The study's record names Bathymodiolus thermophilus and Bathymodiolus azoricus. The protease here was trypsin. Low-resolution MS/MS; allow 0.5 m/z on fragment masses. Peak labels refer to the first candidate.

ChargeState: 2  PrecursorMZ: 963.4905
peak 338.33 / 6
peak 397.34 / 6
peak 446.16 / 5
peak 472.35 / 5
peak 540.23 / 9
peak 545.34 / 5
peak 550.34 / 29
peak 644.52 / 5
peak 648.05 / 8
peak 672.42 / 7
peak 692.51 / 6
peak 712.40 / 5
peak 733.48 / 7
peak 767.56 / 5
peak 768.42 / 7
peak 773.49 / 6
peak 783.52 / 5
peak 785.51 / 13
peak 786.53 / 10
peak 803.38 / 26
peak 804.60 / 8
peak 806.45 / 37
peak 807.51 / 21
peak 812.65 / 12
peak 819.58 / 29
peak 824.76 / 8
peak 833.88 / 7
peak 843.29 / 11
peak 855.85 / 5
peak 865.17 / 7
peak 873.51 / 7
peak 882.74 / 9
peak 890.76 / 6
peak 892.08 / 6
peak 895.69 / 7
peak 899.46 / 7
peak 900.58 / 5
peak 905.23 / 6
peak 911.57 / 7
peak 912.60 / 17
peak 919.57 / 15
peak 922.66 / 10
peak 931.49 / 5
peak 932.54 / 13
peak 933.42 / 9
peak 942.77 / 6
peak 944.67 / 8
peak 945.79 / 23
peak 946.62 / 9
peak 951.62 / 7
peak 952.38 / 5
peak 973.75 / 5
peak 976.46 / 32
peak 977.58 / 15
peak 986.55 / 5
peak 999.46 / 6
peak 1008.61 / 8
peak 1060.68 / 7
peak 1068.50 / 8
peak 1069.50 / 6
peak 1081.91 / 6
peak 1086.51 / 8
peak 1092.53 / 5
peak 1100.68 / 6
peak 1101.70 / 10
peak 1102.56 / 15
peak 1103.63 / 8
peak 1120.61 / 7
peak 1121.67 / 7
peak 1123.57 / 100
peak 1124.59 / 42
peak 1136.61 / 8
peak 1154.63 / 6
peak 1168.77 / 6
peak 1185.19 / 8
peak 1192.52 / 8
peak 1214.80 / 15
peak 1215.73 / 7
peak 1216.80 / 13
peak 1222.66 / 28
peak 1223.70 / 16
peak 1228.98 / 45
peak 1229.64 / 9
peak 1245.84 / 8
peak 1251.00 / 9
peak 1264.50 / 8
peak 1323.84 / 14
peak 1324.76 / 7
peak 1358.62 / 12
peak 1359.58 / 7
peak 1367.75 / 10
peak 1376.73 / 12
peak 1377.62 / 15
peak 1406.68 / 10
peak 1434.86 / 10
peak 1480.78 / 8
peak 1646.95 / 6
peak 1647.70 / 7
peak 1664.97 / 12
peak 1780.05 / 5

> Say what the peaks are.
ion	m/z
y4	446.16
y5 +V	545.34
y6 +M[+15.9949]	692.51
y7 +N	806.45
y8 +I	919.57
y9 +G	976.46
y10 +F	1123.57
y11 +V	1222.66
y12 +T	1323.84
b7	803.38
b10 +FGI	1120.61
b13 +NM[+15.9949]V	1480.78
b15 +AI	1664.97
b7-18	785.51
b8-18	932.54
b10-18	1102.56
b15-18	1646.95
y7 isotope	807.51
y9 isotope	977.58
y10 isotope	1124.59
y11 isotope	1223.70
y12 isotope	1324.76

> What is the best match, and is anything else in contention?
LTEMQTVFGINM[+15.9949]VAIDK
Reliability: secure, 99%
Other contenders: nothing close

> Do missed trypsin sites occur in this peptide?
It has none.

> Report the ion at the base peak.
The identity of the m/z 1123.57 peak is y10: the last 10 residues (FGINMVAIDK), charge 1+.

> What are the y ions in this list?
y4, y5, y6, y7, y8, y9, y10, y11 and y12.

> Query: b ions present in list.
b7, b10, b13 and b15.